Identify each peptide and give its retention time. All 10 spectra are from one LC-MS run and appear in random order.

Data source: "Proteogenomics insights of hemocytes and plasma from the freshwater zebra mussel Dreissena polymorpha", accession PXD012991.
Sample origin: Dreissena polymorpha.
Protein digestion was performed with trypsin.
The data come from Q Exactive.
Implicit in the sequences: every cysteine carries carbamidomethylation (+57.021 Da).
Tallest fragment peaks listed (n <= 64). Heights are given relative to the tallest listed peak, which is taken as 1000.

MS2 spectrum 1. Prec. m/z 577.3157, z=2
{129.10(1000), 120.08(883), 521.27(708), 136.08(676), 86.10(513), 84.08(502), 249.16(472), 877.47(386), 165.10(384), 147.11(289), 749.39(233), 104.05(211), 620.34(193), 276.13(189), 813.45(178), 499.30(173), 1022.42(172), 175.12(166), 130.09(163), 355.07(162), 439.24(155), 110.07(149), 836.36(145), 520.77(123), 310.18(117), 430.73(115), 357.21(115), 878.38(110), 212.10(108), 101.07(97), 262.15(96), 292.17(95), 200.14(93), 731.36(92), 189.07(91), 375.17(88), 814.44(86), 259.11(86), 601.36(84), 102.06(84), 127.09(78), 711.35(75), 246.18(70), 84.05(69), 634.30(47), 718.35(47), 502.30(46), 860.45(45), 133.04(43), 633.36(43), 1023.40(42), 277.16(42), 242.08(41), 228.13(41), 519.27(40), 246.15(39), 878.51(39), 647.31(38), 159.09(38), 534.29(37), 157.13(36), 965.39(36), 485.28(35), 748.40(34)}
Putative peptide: LYKEVPNYK, near certain
Peak assignments: 84.05 (imm. E-H2O), 84.08 (imm. K-NH3), 86.10 (imm. L/I), 102.06 (imm. E), 129.10 (y1-H2O), 130.09 (y1-NH3), 136.08 (imm. Y), 147.11 (y1), 212.10 (PN internal), 249.16 (a2), 277.16 (b2), 292.17 (y2-H2O), 310.18 (y2), 357.21 (KEV internal), 375.17 (PNY internal), 430.73 (y7-NH3 2+), 439.24 (y7 2+), 520.77 (y8 2+), 521.27 (y4), 534.29 (b4), 620.34 (y5), 633.36 (b5), 749.39 (y6), 860.45 (y7-NH3), 877.47 (y7)
Recorded at 27.9 min

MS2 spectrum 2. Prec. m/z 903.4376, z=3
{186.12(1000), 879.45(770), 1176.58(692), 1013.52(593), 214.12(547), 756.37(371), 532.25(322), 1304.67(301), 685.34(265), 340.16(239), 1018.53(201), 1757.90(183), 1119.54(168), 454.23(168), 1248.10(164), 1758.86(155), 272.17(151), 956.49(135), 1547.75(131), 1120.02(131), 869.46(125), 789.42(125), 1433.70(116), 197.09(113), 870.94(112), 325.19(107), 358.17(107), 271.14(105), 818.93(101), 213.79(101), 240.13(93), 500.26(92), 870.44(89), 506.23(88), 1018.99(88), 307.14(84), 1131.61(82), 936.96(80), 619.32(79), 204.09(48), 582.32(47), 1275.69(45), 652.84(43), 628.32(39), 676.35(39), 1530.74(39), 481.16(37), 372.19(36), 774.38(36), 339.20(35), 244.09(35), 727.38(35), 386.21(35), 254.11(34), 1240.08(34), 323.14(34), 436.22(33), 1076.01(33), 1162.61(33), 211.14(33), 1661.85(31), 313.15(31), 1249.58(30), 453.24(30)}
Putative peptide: NVGSISDYDPLNEKYGSIAGQNNPR, near certain
Peak assignments: 186.12 (a2), 197.09 (b2-NH3), 211.14 (PL internal), 214.12 (b2), 244.09 (NE internal), 254.11 (b3-NH3), 271.14 (b3), 272.17 (y2), 325.19 (PLN internal), 340.16 (b4-H2O), 358.17 (b4), 372.19 (NEK internal), 386.21 (y3), 436.22 (KYGS internal), 453.24 (b5-H2O), 454.23 (b5-NH3), 481.16 (SDYD internal), 500.26 (y4), 582.32 (PLNEK internal), 628.32 (y5), 652.84 (y12 2+), 685.34 (y6), 756.37 (y7), 774.38 (y14 2+), 869.46 (y8), 870.44 (y16-H2O 2+), 870.94 (y16-NH3 2+), 879.45 (y16 2+), 936.96 (y17 2+), 956.49 (y9), 1013.52 (y10), 1076.01 (y19 2+), 1119.54 (y20 2+), 1176.58 (y11), 1248.10 (y23 2+), 1304.67 (y12), 1433.70 (y13), 1530.74 (y14-NH3), 1547.75 (y14), 1757.90 (y16)
Recorded at 61.3 min

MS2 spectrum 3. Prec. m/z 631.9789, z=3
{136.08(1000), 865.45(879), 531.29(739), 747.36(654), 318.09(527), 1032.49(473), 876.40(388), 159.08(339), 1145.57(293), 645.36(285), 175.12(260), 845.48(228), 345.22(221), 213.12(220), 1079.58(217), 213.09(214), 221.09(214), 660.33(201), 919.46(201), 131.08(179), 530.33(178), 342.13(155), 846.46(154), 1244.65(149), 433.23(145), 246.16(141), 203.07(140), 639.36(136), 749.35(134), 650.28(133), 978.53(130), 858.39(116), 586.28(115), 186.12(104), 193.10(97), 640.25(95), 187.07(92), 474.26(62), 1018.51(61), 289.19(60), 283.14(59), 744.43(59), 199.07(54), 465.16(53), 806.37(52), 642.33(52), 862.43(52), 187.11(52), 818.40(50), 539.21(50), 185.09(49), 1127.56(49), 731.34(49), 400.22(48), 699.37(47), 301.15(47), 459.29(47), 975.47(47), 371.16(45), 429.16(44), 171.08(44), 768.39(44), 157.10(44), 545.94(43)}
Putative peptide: YGEDGKVIGVESEGEVAR, near certain
Peak assignments: 136.08 (imm. Y), 157.10 (GV internal), 159.08 (GE-CO internal), 175.12 (y1), 186.12 (GK internal), 187.07 (GE internal), 193.10 (a2), 221.09 (b2), 246.16 (y2), 301.15 (DGK internal), 345.22 (y3), 400.22 (DGKV internal), 465.16 (b4), 474.26 (y4), 531.29 (y5), 650.28 (b6), 660.33 (y6), 731.34 (b7-H2O), 747.36 (y7), 749.35 (b7), 858.39 (y8-H2O), 862.43 (b8), 876.40 (y8), 919.46 (b9), 975.47 (y9), 1018.51 (b10), 1032.49 (y10), 1127.56 (y11-H2O), 1145.57 (y11), 1244.65 (y12)
Recorded at 40.9 min

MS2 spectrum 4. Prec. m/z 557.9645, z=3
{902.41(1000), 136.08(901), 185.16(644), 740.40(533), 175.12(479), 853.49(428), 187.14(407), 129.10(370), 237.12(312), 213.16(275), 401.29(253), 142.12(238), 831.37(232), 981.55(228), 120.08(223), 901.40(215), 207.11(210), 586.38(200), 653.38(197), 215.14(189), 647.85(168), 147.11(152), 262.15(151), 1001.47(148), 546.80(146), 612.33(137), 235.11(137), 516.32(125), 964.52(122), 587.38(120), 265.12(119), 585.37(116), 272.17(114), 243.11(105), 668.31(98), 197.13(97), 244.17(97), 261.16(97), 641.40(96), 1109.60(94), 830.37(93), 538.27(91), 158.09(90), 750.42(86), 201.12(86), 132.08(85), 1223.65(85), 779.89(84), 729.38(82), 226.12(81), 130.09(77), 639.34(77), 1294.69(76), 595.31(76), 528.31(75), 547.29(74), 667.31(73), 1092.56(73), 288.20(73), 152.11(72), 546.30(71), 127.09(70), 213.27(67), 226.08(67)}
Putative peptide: ITYANQQLSHDLIR, near certain
Peak assignments: 136.08 (imm. Y), 158.09 (y1-NH3), 175.12 (y1), 187.14 (a2), 197.13 (b2-H2O), 201.12 (LS internal), 207.11 (YA-CO internal), 215.14 (b2), 235.11 (YA internal), 237.12 (TY-CO internal), 243.11 (NQ internal), 265.12 (TY internal), 288.20 (y2), 401.29 (y3), 516.32 (y4), 546.30 (y9-H2O 2+), 546.80 (y9-NH3 2+), 612.33 (y10 2+), 639.34 (y11-NH3 2+), 647.85 (y11 2+), 653.38 (y5), 729.38 (y12 2+), 740.40 (y6), 853.49 (y7), 964.52 (y8-NH3), 981.55 (y8), 1109.60 (y9), 1223.65 (y10), 1294.69 (y11)
Recorded at 47.8 min

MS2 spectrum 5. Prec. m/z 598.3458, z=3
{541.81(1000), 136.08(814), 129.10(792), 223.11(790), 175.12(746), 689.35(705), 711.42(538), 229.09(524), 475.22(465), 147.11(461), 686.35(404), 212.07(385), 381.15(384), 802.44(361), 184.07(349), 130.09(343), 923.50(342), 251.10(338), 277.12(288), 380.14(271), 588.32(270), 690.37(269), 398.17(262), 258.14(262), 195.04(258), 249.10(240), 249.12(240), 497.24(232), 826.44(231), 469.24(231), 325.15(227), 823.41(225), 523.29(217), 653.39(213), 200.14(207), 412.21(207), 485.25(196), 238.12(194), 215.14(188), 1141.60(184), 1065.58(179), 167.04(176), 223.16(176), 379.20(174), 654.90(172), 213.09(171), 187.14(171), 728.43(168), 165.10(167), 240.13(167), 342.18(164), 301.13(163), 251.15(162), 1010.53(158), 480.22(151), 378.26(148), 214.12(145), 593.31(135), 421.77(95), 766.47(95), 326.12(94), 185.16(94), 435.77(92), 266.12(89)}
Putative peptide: LRRPFLSPDIIFYR, near certain
Peak assignments: 136.08 (imm. Y), 175.12 (y1), 435.77 (b7 2+), 485.25 (y3), 541.81 (b9 2+), 653.39 (b5-NH3), 654.90 (b11 2+), 711.42 (y5), 728.43 (b12 2+), 766.47 (b6-NH3), 826.44 (y6), 923.50 (y7), 1010.53 (y8), 1065.58 (b9-NH3)
Recorded at 67.0 min

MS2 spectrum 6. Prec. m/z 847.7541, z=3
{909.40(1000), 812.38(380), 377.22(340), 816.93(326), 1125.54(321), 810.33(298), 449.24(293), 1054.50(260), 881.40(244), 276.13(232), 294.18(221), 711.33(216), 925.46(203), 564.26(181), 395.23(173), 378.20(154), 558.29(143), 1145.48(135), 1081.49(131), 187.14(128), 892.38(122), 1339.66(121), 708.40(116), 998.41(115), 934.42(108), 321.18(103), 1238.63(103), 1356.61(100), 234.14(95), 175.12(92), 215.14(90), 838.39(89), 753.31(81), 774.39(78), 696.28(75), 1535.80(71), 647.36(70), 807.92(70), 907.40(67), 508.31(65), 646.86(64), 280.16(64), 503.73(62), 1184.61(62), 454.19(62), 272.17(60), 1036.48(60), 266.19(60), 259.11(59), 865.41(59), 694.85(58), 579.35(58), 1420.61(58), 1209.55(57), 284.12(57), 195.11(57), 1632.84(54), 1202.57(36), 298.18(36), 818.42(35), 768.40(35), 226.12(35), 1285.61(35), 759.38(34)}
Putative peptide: GVHCNGAGGVPPVTLAEITFDAGSSK, near certain
Peak assignments: 187.14 (TL-CO internal), 195.11 (PP internal), 215.14 (TL internal), 234.14 (y2), 280.16 (PVT-H2O internal), 294.18 (VPP internal), 298.18 (PVT internal), 321.18 (y3), 378.20 (y4), 395.23 (PPVT internal), 449.24 (y5), 454.19 (b4), 503.73 (b11 2+), 508.31 (PPVTL internal), 564.26 (y6), 579.35 (PPVTLA internal), 696.28 (b7), 711.33 (y7), 753.31 (b8), 759.38 (y15-H2O 2+), 768.40 (y15 2+), 807.92 (y16-H2O 2+), 810.33 (b9), 812.38 (y8), 816.93 (y16 2+), 881.40 (a10), 892.38 (b10-NH3), 909.40 (b10), 925.46 (y9), 1036.48 (y10-H2O), 1054.50 (y10), 1125.54 (y11), 1202.57 (b13), 1238.63 (y12), 1285.61 (b14-H2O), 1339.66 (y13), 1535.80 (y15), 1632.84 (y16)
Recorded at 71.8 min

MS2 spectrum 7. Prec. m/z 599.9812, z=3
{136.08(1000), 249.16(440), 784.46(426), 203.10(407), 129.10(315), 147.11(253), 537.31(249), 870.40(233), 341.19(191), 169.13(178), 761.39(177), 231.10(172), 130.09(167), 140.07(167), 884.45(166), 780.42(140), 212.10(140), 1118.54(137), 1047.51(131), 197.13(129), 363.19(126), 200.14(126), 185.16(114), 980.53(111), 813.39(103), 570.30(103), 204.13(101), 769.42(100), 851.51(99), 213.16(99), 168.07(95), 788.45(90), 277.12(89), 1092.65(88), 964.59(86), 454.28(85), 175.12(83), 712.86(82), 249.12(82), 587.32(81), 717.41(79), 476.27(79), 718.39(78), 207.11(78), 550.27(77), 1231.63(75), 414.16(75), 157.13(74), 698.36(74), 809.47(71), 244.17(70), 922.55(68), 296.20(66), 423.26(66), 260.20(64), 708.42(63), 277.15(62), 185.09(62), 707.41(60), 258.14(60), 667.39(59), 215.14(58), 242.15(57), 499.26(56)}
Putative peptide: LYPNSDKSILEDYIK, near certain
Peak assignments: 129.10 (y1-H2O), 130.09 (y1-NH3), 136.08 (imm. Y), 147.11 (y1), 249.16 (a2), 260.20 (y2), 277.15 (b2), 414.16 (PNSD internal), 423.26 (y3), 712.86 (y12 2+), 761.39 (y13 2+), 980.53 (y8)
Probable second peptide in the scan: TEPTRLQALALQLSEK, charge 3, m/z 600.01; its peaks: 231.10 (b2), 363.19 (y3), 476.27 (y4), 717.41 (y6), 788.45 (y7)
Recorded at 63.4 min

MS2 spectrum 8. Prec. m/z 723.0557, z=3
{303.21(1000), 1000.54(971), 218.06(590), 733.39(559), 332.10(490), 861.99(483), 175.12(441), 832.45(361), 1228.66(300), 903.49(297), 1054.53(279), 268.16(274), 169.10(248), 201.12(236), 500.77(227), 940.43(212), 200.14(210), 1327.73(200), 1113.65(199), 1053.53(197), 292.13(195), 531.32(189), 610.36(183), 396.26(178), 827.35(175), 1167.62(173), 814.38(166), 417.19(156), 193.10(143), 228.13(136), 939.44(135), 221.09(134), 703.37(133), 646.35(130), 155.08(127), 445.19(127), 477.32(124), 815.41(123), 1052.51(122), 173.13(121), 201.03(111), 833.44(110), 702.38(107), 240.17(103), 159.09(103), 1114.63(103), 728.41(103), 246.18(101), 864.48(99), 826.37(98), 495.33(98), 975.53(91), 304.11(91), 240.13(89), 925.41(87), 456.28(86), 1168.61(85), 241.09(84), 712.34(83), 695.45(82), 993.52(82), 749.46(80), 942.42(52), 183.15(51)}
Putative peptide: GCNLPGIKVDLPAVSDIDKR, near certain
Peak assignments: 155.08 (PG internal), 169.10 (PA internal), 175.12 (y1), 200.14 (NL-CO internal), 218.06 (b2), 228.13 (NL internal), 268.16 (LPG internal), 303.21 (y2), 304.11 (a3), 332.10 (b3), 396.26 (PGIK internal), 417.19 (a4), 445.19 (b4), 456.28 (IKVD internal), 495.33 (PGIKV internal), 500.77 (y9 2+), 531.32 (y4), 610.36 (PGIKVD internal), 646.35 (y5), 712.34 (b7), 728.41 (y13 2+), 733.39 (y6), 832.45 (y7), 861.99 (y16 2+), 903.49 (y8), 1000.54 (y9), 1054.53 (b10), 1167.62 (b11), 1228.66 (y11), 1327.73 (y12)
Recorded at 64.7 min

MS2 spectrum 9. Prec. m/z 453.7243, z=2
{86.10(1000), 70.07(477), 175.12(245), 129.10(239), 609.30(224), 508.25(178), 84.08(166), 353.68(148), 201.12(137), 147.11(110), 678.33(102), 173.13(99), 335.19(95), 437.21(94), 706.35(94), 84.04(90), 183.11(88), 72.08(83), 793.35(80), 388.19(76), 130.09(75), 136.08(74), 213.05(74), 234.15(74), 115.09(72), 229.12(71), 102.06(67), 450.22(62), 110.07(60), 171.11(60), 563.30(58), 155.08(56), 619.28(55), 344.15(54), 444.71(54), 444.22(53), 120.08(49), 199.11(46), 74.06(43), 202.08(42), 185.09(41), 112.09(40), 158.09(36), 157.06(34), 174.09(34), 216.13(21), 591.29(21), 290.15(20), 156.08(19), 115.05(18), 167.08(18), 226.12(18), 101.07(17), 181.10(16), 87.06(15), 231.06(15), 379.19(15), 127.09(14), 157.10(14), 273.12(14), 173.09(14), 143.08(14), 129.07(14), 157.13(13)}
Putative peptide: LDDLDTSK, near certain
Peak assignments: 74.06 (imm. T), 84.08 (imm. K-NH3), 86.10 (imm. L/I), 129.10 (y1-H2O), 130.09 (y1-NH3), 147.11 (y1), 201.12 (a2), 216.13 (y2-H2O), 229.12 (b2), 234.15 (y2), 335.19 (y3), 344.15 (b3), 450.22 (y4), 563.30 (y5), 678.33 (y6), 793.35 (y7)
Recorded at 25.4 min

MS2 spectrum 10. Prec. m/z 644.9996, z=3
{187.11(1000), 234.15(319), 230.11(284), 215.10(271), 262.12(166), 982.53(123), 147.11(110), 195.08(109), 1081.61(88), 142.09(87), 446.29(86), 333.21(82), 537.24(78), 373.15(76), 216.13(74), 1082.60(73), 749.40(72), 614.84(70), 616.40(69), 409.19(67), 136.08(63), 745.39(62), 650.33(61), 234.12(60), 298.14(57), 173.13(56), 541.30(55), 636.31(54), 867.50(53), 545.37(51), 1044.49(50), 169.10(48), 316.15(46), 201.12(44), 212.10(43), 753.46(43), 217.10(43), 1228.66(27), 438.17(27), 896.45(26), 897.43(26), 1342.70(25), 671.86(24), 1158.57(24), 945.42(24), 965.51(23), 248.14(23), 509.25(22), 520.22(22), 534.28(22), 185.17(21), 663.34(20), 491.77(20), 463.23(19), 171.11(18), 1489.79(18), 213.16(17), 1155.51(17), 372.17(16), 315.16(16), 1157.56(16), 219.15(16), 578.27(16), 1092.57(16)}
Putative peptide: DVTQFNFVDNHAVLVSK, near certain
Peak assignments: 147.11 (y1), 171.11 (AV internal), 173.13 (VT-CO internal), 185.17 (VL-CO internal), 187.11 (a2), 201.12 (VT internal), 212.10 (TQ-H2O internal), 213.16 (VL internal), 215.10 (b2), 216.13 (y2-H2O), 230.11 (TQ internal), 234.12 (FN-CO internal), 234.15 (y2), 262.12 (FN internal), 298.14 (b3-H2O), 316.15 (b3), 333.21 (y3), 409.19 (FNF internal), 438.17 (DNHA internal), 446.29 (y4), 491.77 (y9 2+), 541.30 (y10 2+), 545.37 (y5), 614.84 (y11 2+), 616.40 (y6), 663.34 (y12-NH3 2+), 671.86 (y12 2+), 745.39 (y13 2+), 753.46 (y7), 867.50 (y8), 965.51 (y9-NH3), 982.53 (y9), 1081.61 (y10), 1228.66 (y11), 1342.70 (y12), 1489.79 (y13)
Recorded at 68.1 min